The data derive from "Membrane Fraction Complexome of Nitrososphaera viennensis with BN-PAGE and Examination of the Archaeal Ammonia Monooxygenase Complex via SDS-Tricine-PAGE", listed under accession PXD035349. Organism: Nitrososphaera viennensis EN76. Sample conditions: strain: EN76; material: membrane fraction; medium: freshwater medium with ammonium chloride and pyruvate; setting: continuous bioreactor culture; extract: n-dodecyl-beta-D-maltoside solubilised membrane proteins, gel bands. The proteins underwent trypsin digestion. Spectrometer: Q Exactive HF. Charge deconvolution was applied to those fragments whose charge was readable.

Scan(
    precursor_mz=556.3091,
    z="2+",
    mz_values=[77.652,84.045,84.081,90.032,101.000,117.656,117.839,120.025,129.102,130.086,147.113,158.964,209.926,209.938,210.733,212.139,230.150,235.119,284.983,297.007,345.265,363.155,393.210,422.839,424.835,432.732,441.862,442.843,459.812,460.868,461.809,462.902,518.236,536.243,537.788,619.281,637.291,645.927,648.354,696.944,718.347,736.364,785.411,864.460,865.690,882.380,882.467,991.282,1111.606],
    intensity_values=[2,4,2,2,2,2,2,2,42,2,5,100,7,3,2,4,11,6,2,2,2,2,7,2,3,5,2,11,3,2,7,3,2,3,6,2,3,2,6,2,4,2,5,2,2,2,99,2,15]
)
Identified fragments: 147.113 = y1 +K, 648.354 = y6, 785.411 = y7 +H, 393.210 = y7++, 882.467 = y8 +P, 230.150 = b2 +TK, 129.102 = y1-H2O, 130.086 = y1-NH3, 864.460 = y8-H2O, 432.732 = y8-H2O++, 212.139 = b2-H2O, 1111.606 = p, 536.243 = internal PHETA, 637.291 = internal PHETAT, 84.045 = immonium E-H2O, 84.081 = immonium K-NH3
Assignment: TKPHETATVK
Reliability: 90%
Also possible: n/a
Modified residues: none
Calculated monoisotopic mass: 1110.6033 Da
Error: +0.3 ppm
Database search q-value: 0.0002
Species: Nitrososphaera viennensis
Observed mass: 1110.604 Da
Residues whose order the peaks leave open: T1-K2, E5-V9